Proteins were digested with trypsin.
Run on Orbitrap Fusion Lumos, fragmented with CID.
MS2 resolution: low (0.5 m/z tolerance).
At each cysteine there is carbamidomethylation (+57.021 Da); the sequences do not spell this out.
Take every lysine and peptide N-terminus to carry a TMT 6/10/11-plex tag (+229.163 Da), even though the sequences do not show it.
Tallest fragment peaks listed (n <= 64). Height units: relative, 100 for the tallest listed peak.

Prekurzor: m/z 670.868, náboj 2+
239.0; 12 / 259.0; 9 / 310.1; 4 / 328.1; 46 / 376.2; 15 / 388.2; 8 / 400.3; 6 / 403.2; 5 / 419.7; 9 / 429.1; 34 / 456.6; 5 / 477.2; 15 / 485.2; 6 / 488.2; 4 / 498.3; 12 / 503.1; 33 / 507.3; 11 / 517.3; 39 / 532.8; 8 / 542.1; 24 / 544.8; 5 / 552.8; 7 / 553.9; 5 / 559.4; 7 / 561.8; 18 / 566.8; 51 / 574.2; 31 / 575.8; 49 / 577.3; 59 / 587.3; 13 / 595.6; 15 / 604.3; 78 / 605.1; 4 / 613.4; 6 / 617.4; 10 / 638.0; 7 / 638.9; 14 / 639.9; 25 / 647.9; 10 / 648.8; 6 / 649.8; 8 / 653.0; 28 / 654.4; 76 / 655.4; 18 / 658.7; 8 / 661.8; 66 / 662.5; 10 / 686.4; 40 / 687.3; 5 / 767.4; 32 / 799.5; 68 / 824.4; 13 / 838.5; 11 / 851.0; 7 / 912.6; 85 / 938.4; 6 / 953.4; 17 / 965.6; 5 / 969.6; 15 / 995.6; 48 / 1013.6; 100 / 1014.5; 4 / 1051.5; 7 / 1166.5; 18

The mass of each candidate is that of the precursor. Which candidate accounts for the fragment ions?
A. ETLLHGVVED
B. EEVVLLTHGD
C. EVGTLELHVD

(B)

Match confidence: near certain, 99%
Interpreted peaks: 1013.6 -> b7, 912.6 -> b6, 604.3 -> b9^2, 799.5 -> b5, 661.8 -> precursor-H2O^2, 995.6 -> b7-H2O, 328.1 -> y3, 686.4 -> b4, 429.1 -> y4, 542.1 -> y5, 655.4 -> y6, 587.3 -> b3, 559.4 -> a3, 687.3 -> b4 M+1, 1014.5 -> b7 M+1, 310.1 -> y3-H2O, 488.2 -> b2